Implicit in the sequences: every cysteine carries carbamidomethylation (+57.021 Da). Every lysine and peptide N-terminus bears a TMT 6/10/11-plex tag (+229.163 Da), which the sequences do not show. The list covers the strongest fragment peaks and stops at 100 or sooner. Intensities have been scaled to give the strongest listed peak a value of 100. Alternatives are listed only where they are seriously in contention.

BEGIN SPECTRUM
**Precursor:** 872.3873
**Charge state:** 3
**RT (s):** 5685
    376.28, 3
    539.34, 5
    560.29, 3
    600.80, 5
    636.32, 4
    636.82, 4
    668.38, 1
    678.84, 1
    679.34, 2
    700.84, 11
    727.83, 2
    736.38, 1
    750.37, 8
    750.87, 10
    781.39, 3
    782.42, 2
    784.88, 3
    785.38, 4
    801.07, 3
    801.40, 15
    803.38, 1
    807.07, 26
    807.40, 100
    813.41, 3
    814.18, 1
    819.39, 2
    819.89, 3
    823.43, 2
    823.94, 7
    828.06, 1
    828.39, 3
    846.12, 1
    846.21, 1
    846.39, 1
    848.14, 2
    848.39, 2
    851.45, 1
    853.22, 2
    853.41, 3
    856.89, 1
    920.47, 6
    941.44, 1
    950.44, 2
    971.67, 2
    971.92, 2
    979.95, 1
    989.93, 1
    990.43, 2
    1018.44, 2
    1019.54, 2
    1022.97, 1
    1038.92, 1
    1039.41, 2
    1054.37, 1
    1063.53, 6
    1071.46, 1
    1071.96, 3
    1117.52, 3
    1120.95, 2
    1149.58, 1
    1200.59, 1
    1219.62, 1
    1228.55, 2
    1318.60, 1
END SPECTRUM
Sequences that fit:
- SQDENFLHAEVS(ph)S(ph)NEYK (prob. 0.99)
Modifications: phosphorylation on S12 and phosphorylation on S13
Chemical formula: C101[13C]8H167N25[15N]2O43P2
Precursor error: +0.2 ppm
Explained intensity: 31%
Backbone bonds with an ion: 12 of 16
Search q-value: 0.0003
Protein: Asparagine-rich antigen (PF3D7_0817300, Q8IB09)
Protein's organism: Plasmodium falciparum
Precursor neutral mass: 2614.140 Da
Peak identities:
b10++	700.84
b11++ iso1	750.87
b11++	750.37
b7	1063.53
b8++	600.80
y2	539.34
b9++ iso1	636.82
b9++	636.32
b12-H3PO4++ iso1	785.38
b12-H3PO4++	784.88
y1	376.28
y7-H3PO4	1117.52
b16-H3PO4++ iso1	1071.96
b3	560.29
y4	782.42
b15-H3PO4++ iso1	990.43
b6	950.44
b15++ iso1	1039.41
y6-H3PO4	1018.44
y10-H3PO4++	727.83
b8	1200.59
b15-H3PO4++	989.93
b16-H3PO4++	1071.46
b5	803.38
y3	668.38
b15++	1038.92
y5-H3PO4	851.45

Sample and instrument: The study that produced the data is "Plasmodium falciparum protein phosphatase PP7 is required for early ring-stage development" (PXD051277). The material is from Plasmodium falciparum 3D7. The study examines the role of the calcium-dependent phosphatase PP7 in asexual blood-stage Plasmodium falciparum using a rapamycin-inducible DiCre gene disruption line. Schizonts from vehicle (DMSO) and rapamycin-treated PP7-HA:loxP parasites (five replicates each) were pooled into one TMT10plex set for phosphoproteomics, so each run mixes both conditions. Conditions of this sample: strain: 3D7 DiCre PP7-HA:loxP; material: schizonts (saponin-lysed parasite pellet); medium: RPMI 1640 with Albumax II in human erythrocytes; extract: SMOAC phosphopeptide enrichment, basic reversed-phase fractionation; tmt channels: vehicle (DMSO) vs rapamycin-induced PP7 disruption, 5 each; fraction: fraction 4. Proteins were subjected to digestion with trypsin. The peptide ions were fragmented by CID; the mass spectrometer was Orbitrap Eclipse.